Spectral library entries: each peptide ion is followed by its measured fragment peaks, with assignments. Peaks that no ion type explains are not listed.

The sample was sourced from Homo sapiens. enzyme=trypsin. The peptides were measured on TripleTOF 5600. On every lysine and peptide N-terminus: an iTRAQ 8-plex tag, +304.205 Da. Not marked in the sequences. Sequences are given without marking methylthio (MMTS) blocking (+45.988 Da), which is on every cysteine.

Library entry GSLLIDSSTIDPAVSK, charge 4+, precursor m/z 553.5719
157.06 6 internal-SS-H2O
169.10 17 internal-PA
175.07 7 internal-SS
203.07 7 internal-DS
213.09 13 internal-DP
229.12 13 internal-ID
305.21 14 cleaved tag
362.23 18 b1+
421.27 9 a2+
431.26 26 b2-H2O+
449.26 42 b2+
451.32 53 y1+
534.35 27 a3+
538.35 100 y2+
544.34 24 b3-H2O+
562.35 97 b3+
637.42 26 y3+
647.44 10 a4+
675.43 85 b4+
708.45 10 y4+
788.53 16 b5+
805.51 26 y5+
920.52 11 y6+
Match confidence: very strong, 99%

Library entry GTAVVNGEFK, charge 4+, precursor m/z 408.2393
362.23 30 b1+
435.27 26 a2+
445.27 23 b2-H2O+
451.31 100 y1+
506.32 15 a3+
516.31 27 b3-H2O+
534.31 54 b3+
598.38 21 y2+
615.37 26 b4-H2O+
633.38 29 b4+
Match confidence: very strong, 99%

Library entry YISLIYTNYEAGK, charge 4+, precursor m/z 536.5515
136.08 92 Y immonium
305.21 39 cleaved tag
440.28 32 a1+
451.31 30 y1+
468.27 100 b1+
508.34 55 y2+
579.38 33 y3+
650.37 47 b3-H2O+
668.38 22 b3+
763.45 15 b4-H2O+
781.47 33 b4+
894.55 9 b5+
Match confidence: very strong, 99%